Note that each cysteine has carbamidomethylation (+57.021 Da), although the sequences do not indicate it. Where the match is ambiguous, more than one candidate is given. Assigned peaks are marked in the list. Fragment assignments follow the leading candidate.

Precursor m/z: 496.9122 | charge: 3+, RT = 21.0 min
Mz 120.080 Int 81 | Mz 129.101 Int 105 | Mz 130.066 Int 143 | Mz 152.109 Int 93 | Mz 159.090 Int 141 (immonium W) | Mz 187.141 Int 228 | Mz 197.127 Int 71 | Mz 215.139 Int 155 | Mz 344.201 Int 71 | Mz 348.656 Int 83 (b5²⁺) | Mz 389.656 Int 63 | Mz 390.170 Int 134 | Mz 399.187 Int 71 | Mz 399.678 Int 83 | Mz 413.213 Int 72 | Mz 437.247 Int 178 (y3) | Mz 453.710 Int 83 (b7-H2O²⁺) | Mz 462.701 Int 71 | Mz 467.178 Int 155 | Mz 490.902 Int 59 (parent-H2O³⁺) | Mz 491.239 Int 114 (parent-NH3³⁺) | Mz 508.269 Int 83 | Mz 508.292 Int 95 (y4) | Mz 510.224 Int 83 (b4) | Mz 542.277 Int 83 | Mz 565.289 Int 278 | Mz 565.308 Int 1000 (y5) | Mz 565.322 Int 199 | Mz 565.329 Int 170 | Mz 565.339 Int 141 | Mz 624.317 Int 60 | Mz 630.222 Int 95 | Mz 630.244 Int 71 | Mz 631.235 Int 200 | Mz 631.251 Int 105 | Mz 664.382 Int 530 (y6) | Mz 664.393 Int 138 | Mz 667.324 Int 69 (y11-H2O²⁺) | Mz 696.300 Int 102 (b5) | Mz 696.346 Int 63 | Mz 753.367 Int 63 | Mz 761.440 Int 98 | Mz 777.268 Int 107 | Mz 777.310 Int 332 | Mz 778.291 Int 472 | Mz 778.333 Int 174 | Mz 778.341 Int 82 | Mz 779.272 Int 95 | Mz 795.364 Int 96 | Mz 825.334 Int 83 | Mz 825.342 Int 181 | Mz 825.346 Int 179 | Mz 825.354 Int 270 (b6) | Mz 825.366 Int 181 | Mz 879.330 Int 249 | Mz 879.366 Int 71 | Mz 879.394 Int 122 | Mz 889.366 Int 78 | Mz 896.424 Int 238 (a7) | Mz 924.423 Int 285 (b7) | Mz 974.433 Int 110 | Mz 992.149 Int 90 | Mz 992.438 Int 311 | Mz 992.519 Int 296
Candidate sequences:
1. HKEDWEVGAYVR: 99%
Modified residues: none
Calculated mass: 1487.7157 Da
Explained intensity: 33%
Cleavages seen: 6 of 11
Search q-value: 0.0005
Protein match: Dynein light chain (T265_10622, A0A074ZCK8)
Residues: 116-127
Protein's organism: Opisthorchis viverrini
Precursor neutral mass: 1487.715 Da

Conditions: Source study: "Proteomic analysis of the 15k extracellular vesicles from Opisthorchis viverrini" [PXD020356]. The sample derives from Opisthorchis viverrini. Conditions of this sample: material: extracellular vesicles pelleting at 15,000 g (microvesicles); extract: EV cargo (luminal) proteins. Proteolytic enzyme: trypsin. Instrument of acquisition: TripleTOF 6600.